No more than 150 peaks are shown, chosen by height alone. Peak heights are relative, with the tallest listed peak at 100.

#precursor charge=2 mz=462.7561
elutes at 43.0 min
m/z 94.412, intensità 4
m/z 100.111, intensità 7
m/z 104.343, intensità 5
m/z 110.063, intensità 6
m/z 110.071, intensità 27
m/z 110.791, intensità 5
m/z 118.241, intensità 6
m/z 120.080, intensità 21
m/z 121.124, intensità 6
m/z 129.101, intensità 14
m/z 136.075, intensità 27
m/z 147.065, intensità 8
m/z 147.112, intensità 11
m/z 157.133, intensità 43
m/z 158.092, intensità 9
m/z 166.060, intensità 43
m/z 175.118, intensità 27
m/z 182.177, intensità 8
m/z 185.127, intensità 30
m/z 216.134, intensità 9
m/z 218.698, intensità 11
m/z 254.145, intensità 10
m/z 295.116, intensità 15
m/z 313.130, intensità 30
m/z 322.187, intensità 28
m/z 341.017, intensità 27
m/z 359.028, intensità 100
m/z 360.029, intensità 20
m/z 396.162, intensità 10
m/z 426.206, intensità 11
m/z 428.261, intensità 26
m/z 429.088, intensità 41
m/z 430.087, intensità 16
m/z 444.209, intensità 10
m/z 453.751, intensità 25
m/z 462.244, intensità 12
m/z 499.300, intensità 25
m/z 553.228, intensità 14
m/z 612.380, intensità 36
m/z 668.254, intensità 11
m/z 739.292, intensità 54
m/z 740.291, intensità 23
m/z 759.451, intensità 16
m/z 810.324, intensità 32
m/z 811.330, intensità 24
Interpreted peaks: 175.12 = y1 +R, 428.26 = y4 +PGV, 499.30 = y5 +A, 612.38 = y6 +L, 759.45 = y7 +F, 166.06 = b1 +(fo)-H, 313.13 = b2 +F, 426.21 = b3 +L, 158.09 = y1-NH3, 295.12 = b2-H2O, 453.75 = prec-H2O 2+, 110.07 = Imm-H, 120.08 = Imm-F
Hits:
  (fo)-HFLAPGVR 0.90
Elemental formula: C43H65N13O10 | Monoisotopic mass: 923.4977 Da | Intensity explained: 33% | Bond coverage: 5 of 7 | Observed mass: 923.498 Da

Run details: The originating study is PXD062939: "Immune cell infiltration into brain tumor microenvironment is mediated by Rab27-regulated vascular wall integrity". Organism: Mus musculus. Experimental condition: genotype: Rab27a/b double heterozygous; time: 3 months of age. The proteins had been digested by trypsin. Acquisition was done on Orbitrap Fusion.